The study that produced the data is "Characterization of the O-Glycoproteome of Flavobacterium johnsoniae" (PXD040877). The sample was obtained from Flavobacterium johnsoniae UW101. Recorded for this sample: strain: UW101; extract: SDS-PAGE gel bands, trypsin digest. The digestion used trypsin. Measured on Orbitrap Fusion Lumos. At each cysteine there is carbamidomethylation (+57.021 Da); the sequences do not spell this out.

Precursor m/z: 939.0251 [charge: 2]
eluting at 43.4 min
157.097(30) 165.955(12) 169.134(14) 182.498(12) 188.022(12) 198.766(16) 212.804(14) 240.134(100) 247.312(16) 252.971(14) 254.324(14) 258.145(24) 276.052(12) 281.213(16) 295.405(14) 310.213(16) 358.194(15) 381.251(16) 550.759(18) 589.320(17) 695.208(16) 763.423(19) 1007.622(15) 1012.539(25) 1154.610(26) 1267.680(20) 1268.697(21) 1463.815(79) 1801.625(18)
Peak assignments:
ion	m/z
b2	157.097
a3	258.145
int(PVL)	310.213
int(PVLA)	381.251
y5	589.320
y8	1012.539
y10	1154.610
y13	1463.815
Rank 1: GVEKPVLAAYFIEEAIK [90%]
PTMs: none; Calculated monoisotopic mass: 1876.0346 Da; Share of listed intensity explained: 36%; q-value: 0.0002; Residues whose order the peaks leave open: G1-V2, E3-K4, P5-L7, Y10-I12, E13-K17